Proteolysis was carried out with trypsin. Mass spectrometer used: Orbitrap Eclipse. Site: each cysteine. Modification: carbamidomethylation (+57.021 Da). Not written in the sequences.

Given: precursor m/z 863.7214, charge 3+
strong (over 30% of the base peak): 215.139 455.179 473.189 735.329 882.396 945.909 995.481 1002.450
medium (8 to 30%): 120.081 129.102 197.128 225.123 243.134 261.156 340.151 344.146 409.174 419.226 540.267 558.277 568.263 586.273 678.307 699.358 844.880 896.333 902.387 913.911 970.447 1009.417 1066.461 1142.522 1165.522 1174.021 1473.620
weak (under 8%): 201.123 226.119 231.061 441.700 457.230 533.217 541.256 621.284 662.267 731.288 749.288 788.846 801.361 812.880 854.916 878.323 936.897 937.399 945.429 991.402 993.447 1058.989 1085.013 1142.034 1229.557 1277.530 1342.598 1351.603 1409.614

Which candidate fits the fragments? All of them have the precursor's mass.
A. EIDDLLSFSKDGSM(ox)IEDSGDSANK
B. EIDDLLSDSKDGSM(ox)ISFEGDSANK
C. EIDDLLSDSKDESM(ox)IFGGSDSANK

It's C: EIDDLLSDSKDESM(ox)IFGGSDSANK.

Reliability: confident, 99%
What each peak is:
m/z 120.081: immonium F
m/z 129.102: y1-H2O
m/z 201.123: internal LS
m/z 215.139: a2
m/z 225.123: b2-H2O
m/z 231.061: internal DD
m/z 243.134: b2
m/z 261.156: y2
m/z 340.151: b3-H2O
m/z 344.146: internal IDD
m/z 419.226: y4
m/z 441.700: y9++
m/z 455.179: b4-H2O
m/z 457.230: internal IDDL
m/z 473.189: b4
m/z 558.277: a5
m/z 568.263: b5-H2O
m/z 586.273: b5
m/z 621.284: y6
m/z 678.307: y7
m/z 699.358: b6
m/z 735.329: y8
m/z 788.846: b14-H2O++
m/z 801.361: y15++
m/z 812.880: y16-CH4SO++
m/z 844.880: y16++
m/z 882.396: y9
m/z 902.387: y17++
m/z 913.911: y18-CH4SO++
m/z 936.897: y18-H2O++
m/z 937.399: y18-NH3++
m/z 945.909: y18++
m/z 970.447: b9-H2O
m/z 993.447: y19-H2O++
m/z 995.481: y10
m/z 1002.450: y19++
m/z 1058.989: y20++
m/z 1142.522: y11
m/z 1174.021: y22++
m/z 1229.557: y12
m/z 1342.598: b12-H2O
m/z 1409.614: y14-CH4SO
m/z 1473.620: y14